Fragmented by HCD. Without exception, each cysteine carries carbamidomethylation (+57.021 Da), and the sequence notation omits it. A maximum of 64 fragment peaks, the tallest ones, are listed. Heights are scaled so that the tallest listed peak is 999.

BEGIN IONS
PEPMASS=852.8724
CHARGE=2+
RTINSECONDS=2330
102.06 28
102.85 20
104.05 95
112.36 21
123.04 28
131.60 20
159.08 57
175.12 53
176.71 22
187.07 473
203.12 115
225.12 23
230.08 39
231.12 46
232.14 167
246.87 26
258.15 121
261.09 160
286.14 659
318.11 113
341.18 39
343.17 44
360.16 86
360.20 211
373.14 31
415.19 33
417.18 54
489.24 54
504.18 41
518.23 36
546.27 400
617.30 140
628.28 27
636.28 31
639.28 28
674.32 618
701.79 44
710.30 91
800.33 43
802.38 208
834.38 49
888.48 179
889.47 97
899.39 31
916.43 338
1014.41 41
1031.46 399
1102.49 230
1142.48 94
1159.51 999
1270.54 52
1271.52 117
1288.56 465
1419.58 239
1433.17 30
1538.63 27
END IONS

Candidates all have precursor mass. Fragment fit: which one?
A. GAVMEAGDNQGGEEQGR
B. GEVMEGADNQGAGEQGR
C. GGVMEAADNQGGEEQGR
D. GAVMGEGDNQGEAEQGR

Answer: B, GEVMEGADNQGAGEQGR. Matched b and y ions: 4 for A, 18 for B, 4 for C and 4 for D.

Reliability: confident
Annotated peaks: [(102.06, "immonium E"), (104.05, "immonium M"), (159.08, "a2+"), (175.12, "y1+"), (187.07, "b2+"), (203.12, "internal-VM-CO"), (230.08, "internal-DN"), (231.12, "internal-VM"), (232.14, "y2+"), (258.15, "a3+"), (261.09, "internal-ME"), (286.14, "b3+"), (318.11, "internal-MEG"), (343.17, "y3-NH3+"), (360.16, "internal-EVM"), (360.20, "y3+"), (373.14, "internal-EGAD"), (417.18, "b4+"), (489.24, "y4+"), (546.27, "y5+"), (617.30, "y6+"), (636.28, "y13-NH3++"), (674.32, "y7+"), (701.79, "y14-NH3++"), (710.30, "y14++"), (802.38, "y8+"), (899.39, "y9-NH3+"), (916.43, "y9+"), (1031.46, "y10+"), (1102.49, "y11+"), (1142.48, "y12-NH3+"), (1159.51, "y12+"), (1270.54, "y13-H2O+"), (1271.52, "y13-NH3+"), (1288.56, "y13+"), (1419.58, "y14+")]